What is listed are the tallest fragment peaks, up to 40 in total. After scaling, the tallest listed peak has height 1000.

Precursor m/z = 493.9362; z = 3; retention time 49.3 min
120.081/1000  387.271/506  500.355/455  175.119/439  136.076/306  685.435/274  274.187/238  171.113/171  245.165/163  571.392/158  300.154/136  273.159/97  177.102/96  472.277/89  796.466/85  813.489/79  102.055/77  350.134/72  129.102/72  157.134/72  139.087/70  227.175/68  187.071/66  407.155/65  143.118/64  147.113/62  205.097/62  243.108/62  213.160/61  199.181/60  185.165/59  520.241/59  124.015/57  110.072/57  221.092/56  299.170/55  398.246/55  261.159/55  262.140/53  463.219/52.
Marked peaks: 175.119 -> y1+ +R, 274.187 -> y2+ +V, 387.271 -> y3+ +I, 500.355 -> y4+ +L, 571.392 -> y5+ +A, 685.435 -> y6+ +N, 813.489 -> y7+ +Q, 171.113 -> b2+ +LG, 300.154 -> b3+ +E, 463.219 -> b4+ +Y, 520.241 -> b5+ +G, 796.466 -> y7-NH3+, 143.118 -> a2+, 177.102 -> internal GF-CO, 185.165 -> internal IV-CO, 187.071 -> internal GE, 199.181 -> internal LI-CO, 205.097 -> internal GF, 213.160 -> internal IV, 221.092 -> internal YG, 227.175 -> internal LI, 243.108 -> internal QN, 299.170 -> internal NAL, 350.134 -> internal GEY, 407.155 -> internal GEYG, 102.055 -> E immonium, 120.081 -> F immonium, 136.076 -> Y immonium
Interpretation: LGEYGFQNALIVR
Probability: 0.65
Other candidates: LGEYGFQNALLVR, probability 0.30
I/L variants: identical fragment masses.
Observed mass: 1478.787 Da

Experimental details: Organism: Canis lupus familiaris. Sample details: strain: adipose-derived mesenchymal stem cells; material: secretome (conditioned culture medium); health: healthy donor; medium: serum-free DMEM low glucose, 48 h; extract: TCA/deoxycholate protein precipitation, trypsin digest. Proteolysis was carried out with trypsin. Tandem mass spectra were obtained on Q Exactive Plus.